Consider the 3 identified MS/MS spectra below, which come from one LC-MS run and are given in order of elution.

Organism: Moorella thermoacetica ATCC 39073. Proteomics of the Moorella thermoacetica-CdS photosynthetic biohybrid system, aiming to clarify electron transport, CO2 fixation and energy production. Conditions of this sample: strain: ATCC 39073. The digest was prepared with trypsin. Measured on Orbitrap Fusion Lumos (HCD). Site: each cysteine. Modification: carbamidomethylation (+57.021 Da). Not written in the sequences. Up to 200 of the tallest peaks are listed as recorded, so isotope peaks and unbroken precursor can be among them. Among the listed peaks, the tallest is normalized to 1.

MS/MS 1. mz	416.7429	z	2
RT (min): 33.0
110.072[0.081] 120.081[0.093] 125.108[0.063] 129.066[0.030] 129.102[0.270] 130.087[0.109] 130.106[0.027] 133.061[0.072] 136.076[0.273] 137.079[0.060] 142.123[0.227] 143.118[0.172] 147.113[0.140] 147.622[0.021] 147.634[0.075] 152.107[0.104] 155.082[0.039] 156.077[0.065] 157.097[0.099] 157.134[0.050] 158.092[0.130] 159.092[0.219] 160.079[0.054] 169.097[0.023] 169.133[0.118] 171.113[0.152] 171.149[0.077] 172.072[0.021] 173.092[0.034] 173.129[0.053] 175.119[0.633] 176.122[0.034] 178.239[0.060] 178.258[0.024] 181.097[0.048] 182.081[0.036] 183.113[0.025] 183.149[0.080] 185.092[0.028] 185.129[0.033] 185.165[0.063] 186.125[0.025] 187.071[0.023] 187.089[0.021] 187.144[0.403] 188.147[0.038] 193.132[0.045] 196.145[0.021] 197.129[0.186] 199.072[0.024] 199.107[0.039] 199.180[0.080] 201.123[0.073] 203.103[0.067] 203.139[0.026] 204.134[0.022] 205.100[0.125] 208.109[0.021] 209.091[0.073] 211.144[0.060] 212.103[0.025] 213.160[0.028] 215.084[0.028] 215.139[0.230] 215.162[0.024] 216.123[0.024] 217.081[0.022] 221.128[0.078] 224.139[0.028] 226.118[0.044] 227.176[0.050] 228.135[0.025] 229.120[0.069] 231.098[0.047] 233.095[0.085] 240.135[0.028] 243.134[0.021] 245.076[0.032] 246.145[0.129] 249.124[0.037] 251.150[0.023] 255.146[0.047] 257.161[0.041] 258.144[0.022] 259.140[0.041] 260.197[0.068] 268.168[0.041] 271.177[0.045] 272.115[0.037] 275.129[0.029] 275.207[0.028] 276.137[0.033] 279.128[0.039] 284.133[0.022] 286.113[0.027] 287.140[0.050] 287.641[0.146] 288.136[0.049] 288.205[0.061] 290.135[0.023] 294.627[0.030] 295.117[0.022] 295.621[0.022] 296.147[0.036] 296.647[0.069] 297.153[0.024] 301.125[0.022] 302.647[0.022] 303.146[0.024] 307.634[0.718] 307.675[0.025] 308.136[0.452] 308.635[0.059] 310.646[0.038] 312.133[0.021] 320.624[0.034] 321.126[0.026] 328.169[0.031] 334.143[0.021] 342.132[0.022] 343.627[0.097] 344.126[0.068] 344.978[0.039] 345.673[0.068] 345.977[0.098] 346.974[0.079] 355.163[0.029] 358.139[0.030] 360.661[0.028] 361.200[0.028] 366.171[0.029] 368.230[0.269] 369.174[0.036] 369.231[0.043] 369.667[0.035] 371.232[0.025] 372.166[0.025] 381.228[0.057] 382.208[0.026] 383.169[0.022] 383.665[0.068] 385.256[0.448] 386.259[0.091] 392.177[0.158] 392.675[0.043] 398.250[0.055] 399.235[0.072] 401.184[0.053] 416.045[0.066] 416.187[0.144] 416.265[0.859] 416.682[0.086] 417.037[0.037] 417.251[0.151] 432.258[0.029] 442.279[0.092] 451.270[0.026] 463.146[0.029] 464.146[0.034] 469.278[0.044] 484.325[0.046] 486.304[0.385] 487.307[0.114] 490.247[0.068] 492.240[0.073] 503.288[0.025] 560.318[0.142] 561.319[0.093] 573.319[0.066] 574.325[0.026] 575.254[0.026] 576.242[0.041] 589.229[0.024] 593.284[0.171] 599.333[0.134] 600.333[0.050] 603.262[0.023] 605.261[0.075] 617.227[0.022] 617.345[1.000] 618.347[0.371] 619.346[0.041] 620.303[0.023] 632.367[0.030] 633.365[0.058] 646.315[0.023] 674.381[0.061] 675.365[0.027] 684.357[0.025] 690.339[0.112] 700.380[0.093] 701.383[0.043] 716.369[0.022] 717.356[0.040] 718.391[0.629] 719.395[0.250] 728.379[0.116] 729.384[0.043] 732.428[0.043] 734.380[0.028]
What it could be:
1) LTMTPIR selected as M+1: very high
Fragment annotation: 175.119 [y1]; 288.205 [y2]; 385.256 [y3]; 486.304 [y4]; 617.345 [y5]; 718.391 [y6]; 215.139 [b2]; 158.092 [y1-17]; 271.177 [y2-17]; 368.230 [y3-17]; 469.278 [y4-17]; 599.333 [y5-18]; 700.380 [y6-18]; 197.129 [b2-18]; 328.169 [b3-18]; 187.144 [a2]; 334.143 [int TMT]; 176.122 [y1 M+1]; 188.147 [a2 M+1]; 369.231 [y3-17 M+1]; 386.259 [y3 M+1]; 487.307 [y4 M+1]; 600.333 [y5-18 M+1]; 618.347 [y5 M+1]; 619.346 [y5 M+2]; 701.383 [y6-18 M+1]; 719.395 [y6 M+1]

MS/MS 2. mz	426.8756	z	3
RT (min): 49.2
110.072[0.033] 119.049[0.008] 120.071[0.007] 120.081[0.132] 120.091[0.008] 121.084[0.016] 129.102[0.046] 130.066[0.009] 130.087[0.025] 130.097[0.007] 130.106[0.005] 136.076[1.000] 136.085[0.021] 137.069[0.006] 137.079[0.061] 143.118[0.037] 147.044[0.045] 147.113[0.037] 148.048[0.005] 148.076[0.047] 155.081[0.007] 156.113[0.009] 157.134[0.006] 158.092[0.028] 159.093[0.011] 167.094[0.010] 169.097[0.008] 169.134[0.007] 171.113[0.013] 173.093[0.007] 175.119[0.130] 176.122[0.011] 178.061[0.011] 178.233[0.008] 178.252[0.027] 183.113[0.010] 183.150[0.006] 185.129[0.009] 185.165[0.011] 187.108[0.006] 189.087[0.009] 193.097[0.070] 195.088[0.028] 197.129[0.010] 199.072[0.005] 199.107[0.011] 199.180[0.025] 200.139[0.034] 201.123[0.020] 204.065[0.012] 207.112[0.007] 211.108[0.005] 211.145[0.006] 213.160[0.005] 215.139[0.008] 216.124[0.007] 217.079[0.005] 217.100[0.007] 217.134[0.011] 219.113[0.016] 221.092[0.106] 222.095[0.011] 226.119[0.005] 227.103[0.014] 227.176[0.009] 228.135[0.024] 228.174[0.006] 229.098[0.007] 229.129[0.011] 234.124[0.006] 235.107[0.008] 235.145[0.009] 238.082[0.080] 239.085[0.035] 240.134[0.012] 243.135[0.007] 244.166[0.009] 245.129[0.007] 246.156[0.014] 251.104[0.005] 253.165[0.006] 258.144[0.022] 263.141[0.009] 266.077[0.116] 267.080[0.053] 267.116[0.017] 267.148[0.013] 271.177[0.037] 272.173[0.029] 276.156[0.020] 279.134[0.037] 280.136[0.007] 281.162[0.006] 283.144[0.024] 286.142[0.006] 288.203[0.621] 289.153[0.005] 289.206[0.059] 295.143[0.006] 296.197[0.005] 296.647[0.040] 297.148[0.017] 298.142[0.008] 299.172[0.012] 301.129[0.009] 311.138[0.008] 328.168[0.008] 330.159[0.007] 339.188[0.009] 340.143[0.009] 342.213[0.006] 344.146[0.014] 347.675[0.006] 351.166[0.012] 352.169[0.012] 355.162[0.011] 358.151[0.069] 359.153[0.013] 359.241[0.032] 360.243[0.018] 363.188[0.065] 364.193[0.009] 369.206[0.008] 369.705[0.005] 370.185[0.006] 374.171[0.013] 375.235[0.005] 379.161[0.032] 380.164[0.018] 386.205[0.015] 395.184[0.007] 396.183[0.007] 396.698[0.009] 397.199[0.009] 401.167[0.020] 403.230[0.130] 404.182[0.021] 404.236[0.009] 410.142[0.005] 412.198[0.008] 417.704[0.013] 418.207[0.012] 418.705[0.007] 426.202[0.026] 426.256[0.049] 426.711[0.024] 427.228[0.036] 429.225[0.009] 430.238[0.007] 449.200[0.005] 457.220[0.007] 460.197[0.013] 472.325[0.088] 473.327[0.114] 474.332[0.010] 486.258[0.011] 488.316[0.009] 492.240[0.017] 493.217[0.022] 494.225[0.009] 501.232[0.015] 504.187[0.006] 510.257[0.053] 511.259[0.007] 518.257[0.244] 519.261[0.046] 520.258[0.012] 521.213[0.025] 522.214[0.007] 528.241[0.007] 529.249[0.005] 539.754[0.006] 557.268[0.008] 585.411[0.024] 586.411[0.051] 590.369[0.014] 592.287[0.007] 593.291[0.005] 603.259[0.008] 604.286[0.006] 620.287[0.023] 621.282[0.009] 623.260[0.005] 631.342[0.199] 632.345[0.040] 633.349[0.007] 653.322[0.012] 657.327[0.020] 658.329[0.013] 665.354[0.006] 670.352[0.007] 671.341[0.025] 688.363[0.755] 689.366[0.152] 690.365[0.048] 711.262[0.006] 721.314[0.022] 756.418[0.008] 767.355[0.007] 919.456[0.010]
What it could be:
1) YGHYVFFSEK selected as M+2: very high
Fragment annotation: 147.113 [y1]; 276.156 [y2]; 363.188 [y3]; 510.257 [y4]; 657.327 [y5]; 919.456 [y7]; 557.268 [y9^2+]; 221.092 [b2]; 358.151 [b3]; 521.213 [b4]; 620.287 [b5]; 767.355 [b6]; 501.232 [b8^2+]; 129.102 [y1-18]; 130.087 [y1-17]; 258.144 [y2-18]; 173.093 [y3-18^2+]; 492.240 [y4-18]; 370.185 [y6-17^2+]; 340.143 [b3-18]; 193.097 [a2]; 330.159 [a3]; 493.217 [a4]; 592.287 [a5]; 457.220 [int GHYV]; 110.072 [Imm-H]; 120.081 [Imm-F]; 136.076 [Imm-Y]; 121.084 [Imm-F M+1]; 137.079 [Imm-Y M+1]; 222.095 [b2 M+1]; 359.153 [b3 M+1]; 364.193 [y3 M+1]; 494.225 [a4 M+1]; 511.259 [y4 M+1]; 522.214 [b4 M+1]; 593.291 [a5 M+1]; 658.329 [y5 M+1]

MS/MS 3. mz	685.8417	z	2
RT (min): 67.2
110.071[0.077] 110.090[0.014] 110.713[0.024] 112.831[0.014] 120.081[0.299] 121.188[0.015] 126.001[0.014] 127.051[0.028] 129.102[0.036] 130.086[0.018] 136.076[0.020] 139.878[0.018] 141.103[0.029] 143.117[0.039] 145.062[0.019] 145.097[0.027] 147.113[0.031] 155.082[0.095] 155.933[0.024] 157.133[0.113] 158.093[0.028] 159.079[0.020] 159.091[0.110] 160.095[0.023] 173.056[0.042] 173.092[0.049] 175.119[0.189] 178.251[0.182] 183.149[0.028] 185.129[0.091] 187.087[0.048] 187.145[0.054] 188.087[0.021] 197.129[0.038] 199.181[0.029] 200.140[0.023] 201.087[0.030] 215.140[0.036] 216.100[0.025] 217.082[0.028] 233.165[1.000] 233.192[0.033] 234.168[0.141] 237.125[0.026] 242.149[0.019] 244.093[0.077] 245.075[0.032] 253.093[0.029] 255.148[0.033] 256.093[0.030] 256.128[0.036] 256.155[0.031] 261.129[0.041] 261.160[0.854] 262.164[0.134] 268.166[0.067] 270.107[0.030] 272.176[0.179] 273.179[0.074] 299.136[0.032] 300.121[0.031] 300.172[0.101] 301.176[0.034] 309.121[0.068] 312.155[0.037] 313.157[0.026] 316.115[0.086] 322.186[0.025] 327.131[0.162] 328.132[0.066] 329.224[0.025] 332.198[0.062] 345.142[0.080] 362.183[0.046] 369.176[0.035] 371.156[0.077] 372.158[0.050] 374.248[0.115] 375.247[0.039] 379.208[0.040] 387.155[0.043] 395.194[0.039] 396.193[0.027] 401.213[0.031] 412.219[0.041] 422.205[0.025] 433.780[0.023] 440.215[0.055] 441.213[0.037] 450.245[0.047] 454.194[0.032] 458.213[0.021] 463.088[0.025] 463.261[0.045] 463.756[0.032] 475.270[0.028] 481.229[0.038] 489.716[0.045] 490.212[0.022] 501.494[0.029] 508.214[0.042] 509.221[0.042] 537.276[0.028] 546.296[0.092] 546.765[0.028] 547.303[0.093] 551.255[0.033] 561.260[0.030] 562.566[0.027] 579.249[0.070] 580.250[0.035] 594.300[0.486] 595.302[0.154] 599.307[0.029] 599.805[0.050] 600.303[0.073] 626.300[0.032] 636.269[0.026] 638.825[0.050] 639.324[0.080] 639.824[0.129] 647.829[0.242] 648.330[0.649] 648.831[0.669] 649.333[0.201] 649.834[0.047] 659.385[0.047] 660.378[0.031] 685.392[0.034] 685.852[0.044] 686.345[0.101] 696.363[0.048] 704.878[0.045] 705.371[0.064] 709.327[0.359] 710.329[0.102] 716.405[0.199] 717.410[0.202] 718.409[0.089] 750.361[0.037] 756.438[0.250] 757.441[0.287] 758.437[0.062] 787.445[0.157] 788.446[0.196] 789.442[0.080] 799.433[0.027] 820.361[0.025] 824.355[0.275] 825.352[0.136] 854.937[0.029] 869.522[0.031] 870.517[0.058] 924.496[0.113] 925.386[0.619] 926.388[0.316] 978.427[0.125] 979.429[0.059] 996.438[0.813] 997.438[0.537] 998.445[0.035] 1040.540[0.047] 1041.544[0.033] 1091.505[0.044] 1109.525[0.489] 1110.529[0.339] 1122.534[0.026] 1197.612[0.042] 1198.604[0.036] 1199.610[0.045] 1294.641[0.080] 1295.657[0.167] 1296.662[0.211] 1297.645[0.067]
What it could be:
1) LFIATDDGSAGFR selected as M+1: very high
Fragment annotation: 175.119 [y1]; 322.186 [y2]; 379.208 [y3]; 450.245 [y4]; 537.276 [y5]; 594.300 [y6]; 709.327 [y7]; 824.355 [y8]; 996.438 [y10]; 1109.525 [y11]; 261.160 [b2]; 374.248 [b3]; 158.093 [y1-17]; 362.183 [y3-17]; 454.194 [y9-18^2+]; 978.427 [y10-18]; 489.716 [y10-18^2+]; 1091.505 [y11-18]; 233.165 [a2]; 127.051 [int GS-18]; 145.062 [int GS]; 145.097 [int AT-28]; 155.082 [int AT-18]; 157.133 [int IA-28]; 173.056 [int DG]; 173.092 [int AT]; 185.129 [int IA]; 216.100 [int GSA]; 217.082 [int TD]; 332.198 [int FIA]; 120.081 [Imm-F]; 234.168 [a2 M+1]; 262.164 [b2 M+1]; 375.247 [b3 M+1]; 595.302 [y6 M+1]; 710.329 [y7 M+1]; 825.352 [y8 M+1]; 979.429 [y10-18 M+1]; 997.438 [y10 M+1]; 998.445 [y10 M+2]; 1110.529 [y11 M+1]